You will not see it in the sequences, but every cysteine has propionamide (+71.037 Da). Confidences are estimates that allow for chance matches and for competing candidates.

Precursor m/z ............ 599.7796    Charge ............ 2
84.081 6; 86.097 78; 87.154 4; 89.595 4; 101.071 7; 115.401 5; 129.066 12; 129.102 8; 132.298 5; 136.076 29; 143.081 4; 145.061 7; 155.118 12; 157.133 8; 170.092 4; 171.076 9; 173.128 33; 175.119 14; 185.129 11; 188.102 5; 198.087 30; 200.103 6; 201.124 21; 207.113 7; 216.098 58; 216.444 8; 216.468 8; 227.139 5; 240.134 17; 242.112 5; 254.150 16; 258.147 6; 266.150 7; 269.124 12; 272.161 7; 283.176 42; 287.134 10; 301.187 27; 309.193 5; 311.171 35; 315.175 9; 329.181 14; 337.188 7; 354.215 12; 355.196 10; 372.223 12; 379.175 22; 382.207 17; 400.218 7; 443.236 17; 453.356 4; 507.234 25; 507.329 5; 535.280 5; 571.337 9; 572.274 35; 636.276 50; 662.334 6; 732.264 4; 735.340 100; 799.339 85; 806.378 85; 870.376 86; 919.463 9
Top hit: AGSLAYEQGM(ox)R
Assignment confidence: 99%
Monoisotopic mass: 1197.5448 Da; Mass error: -0.1 ppm; Matched intensity: 81%; From protein: Small ribosomal subunit protein uS11c (rps11, G9FI80); Location: 71-81; Residues the ladder does not order: A1-G2, G9-M10
Peak labels:
735.340,y6-CH4SO
870.376,y7
799.339,y6
806.378,y7-CH4SO
86.097,immonium L/I
216.098,b3
636.276,y5
311.171,b4-H2O
572.274,y5-CH4SO
173.128,int(SL-CO)
198.087,b3-H2O
136.076,immonium Y
301.187,a4
507.234,y4
379.175,y3
201.124,int(SL)
382.207,b5-H2O
240.134,int(GSL-H2O)
443.236,y4-CH4SO
254.150,int(SLA-H2O)
329.181,b4
175.119,y1
129.066,b2
372.223,a5
185.129,int(LA)
315.175,y3-CH4SO
919.463,y8-CH4SO
157.133,int(LA-CO)
101.071,a2
272.161,int(SLA)
145.061,int(GS)
400.218,b5
258.147,int(GSL)
188.102,a3

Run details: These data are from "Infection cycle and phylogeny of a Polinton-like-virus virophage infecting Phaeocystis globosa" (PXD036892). Viral lysates: SDS lysis, SDS-PAGE and in-gel trypsin digestion, 60 min gradient. Cells: SDS lysis, bead beating and sonication, S-Trap in-solution trypsin digestion, 120 min gradient. Nano-LC-MS/MS on Q Exactive Plus or HF, positive mode, data-dependent HCD. Sample details: method: Q Exactive HF. Peptides were generated by digestion with trypsin. The method of fragmentation was HCD.